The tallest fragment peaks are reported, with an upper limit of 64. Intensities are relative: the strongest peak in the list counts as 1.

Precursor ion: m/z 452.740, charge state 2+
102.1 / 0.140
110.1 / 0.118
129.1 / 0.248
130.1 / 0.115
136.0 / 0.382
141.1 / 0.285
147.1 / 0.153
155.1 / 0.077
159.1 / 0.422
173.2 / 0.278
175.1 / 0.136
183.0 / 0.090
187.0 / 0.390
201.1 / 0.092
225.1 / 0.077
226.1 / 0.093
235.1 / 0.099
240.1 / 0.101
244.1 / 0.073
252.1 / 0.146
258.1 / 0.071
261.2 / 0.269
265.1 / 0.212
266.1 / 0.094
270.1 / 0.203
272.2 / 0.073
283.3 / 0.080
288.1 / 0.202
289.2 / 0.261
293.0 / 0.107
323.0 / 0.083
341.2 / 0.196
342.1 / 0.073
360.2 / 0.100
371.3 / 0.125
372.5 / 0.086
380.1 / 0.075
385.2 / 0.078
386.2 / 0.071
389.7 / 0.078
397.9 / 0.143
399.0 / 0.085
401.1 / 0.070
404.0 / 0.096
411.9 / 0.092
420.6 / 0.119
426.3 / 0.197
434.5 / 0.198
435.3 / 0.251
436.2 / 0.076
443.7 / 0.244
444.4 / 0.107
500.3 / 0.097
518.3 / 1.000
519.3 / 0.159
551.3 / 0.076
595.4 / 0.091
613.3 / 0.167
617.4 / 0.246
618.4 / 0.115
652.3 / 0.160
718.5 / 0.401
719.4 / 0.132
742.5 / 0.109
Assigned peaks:
129.1  y1-H2O
147.1  y1
159.1  a2
187.0  b2
244.1  y2-NH3
261.2  y2
270.1  b3-H2O
288.1  b3
360.2  y3
426.3  b5-H2O
443.7  precursor-H2O++
500.3  y5-H2O
518.3  y5
519.3  y5 M+1
617.4  y6
618.4  y6 M+1
718.5  y7
719.4  y7 M+1
Best match: GETVGTVNK
Chance of being right: 99%
Formula: C37H65N11O15
Theoretical neutral mass: 903.4662 Da
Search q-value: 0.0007
Protein's organism: Ruminiclostridium cellulolyticum
Stretches of unproven order: G1-E2, G5-T6

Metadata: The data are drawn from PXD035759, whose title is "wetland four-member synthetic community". Sample details: organism: Ruminiclostridium cellulolyticum + Desulfovibrio vulgaris + Methanospirillum hungatei + Methanosaeta concilii; strain: H10 + Hildenborough + JF-1 + GP6; material: cells (quad-culture cell pellet); medium: modified VM medium with 10 g/L cellulose. Digested with trypsin. Instrument and fragmentation method: LTQ Orbitrap Elite, HCD. Low-resolution MS/MS; allow 0.5 m/z on fragment masses.